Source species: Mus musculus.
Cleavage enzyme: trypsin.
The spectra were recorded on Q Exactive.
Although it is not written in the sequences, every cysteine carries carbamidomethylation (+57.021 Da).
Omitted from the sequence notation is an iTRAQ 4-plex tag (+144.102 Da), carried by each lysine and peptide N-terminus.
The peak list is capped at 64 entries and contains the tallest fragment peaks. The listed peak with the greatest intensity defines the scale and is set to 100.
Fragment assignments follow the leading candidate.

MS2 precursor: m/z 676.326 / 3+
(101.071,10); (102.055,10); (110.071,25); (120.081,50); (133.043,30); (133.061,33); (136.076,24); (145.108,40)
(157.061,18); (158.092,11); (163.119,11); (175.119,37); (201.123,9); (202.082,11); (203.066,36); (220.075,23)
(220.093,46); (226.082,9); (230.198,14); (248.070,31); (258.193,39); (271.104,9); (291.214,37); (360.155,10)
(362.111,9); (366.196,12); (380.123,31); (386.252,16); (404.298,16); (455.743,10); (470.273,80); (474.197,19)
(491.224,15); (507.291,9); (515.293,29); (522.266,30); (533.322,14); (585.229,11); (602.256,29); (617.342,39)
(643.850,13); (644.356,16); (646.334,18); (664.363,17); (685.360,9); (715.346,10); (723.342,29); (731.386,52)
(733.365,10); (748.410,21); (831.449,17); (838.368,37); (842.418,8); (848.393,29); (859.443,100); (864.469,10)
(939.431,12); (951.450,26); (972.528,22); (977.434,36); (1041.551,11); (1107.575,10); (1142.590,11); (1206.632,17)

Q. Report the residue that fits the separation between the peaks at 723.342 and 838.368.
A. Gap 115.026: aspartate (D), residue mass 115.027.

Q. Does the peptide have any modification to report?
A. No reportable modification.

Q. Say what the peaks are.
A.
175.119 y1
522.266 y4
723.342 y6
838.368 y7
951.450 y8
258.193 b1
386.252 b2
515.293 b3
646.334 b4
733.365 b5
848.393 b6
977.434 b7
158.092 y1-17
230.198 a1
101.071 Q immonium
102.055 E immonium
136.076 Y immonium
145.108 whole tag

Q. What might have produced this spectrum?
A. IQEMSDEVLDSNPYSR
Assignment confidence: strong

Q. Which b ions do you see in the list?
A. b1, b2, b3, b4, b5, b6 and b7.

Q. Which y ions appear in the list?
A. y1, y4, y6, y7 and y8.